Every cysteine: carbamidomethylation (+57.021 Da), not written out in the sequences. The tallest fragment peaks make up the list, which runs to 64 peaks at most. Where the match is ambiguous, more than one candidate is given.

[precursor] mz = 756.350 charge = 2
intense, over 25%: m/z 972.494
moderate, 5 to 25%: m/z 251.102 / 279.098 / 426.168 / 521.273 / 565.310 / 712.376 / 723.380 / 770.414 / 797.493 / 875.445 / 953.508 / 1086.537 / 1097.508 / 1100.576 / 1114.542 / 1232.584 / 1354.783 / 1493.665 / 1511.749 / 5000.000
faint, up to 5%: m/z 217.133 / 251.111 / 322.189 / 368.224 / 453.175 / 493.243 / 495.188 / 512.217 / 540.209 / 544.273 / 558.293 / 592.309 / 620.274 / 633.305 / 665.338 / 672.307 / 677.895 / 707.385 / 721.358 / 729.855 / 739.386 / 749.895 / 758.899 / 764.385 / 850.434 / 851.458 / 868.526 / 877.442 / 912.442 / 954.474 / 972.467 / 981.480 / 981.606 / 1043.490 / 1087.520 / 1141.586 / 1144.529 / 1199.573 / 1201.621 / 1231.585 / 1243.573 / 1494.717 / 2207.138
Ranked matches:
* DYFNPYFGSVFR [99%]
Modified residues: none | Elemental formula: C74H94N16O19 | Calculated mass: 1510.6881 Da | Intensity explained: 48% | Cleavages seen: 7 of 11
Ions assigned: 322.189: y2, 565.310: y5, 712.376: y6, 875.445: y7, 972.494: y8, 1086.537: y9, 279.098: b2, 426.168: b3, 540.209: b4, 251.102: a2, 512.217: a4

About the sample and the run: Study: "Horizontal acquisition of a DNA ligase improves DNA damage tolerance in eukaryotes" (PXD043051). Sampled organism(s): Adineta vaga. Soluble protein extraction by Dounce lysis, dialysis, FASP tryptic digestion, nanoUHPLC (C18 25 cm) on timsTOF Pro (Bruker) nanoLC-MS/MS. Recorded for this sample: material: whole animal soluble protein extract. The proteins were cleaved with trypsin. The instrument was timsTOF Pro.